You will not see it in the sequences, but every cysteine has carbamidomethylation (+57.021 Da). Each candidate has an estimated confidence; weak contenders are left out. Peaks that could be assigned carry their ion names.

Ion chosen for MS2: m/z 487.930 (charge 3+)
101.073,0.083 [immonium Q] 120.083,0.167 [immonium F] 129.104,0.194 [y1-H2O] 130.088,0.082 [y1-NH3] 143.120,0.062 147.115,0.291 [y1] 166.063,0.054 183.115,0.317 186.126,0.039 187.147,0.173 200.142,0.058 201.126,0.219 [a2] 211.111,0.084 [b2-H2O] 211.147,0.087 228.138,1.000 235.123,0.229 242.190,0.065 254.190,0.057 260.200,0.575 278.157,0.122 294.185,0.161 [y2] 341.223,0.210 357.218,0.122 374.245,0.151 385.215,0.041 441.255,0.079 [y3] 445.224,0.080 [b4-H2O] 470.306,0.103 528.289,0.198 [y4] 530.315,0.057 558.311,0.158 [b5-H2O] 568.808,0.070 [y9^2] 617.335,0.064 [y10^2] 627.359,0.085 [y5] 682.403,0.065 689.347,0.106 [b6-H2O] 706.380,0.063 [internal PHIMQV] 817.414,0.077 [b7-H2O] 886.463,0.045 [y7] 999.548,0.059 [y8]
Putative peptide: EVPHIMQVSFFK
Confidence: 99%
Modifications: none
Chemical formula: C69H104N16O17S
Monoisotopic mass: 1460.7486 Da
Matched intensity: 40%
Species: Carnobacterium divergens
Residues whose order the peaks leave open: E1-V2, M6-Q7

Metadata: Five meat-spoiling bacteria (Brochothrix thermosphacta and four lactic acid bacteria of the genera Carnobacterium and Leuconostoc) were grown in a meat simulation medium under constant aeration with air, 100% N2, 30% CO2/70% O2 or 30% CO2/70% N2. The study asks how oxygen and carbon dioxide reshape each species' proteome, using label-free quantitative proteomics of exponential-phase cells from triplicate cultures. Recorded for this sample: material: bacterial cells; medium: meat simulation medium; time: exponential growth phase. The digestion used trypsin. Measured on Q Exactive HF-X (HCD).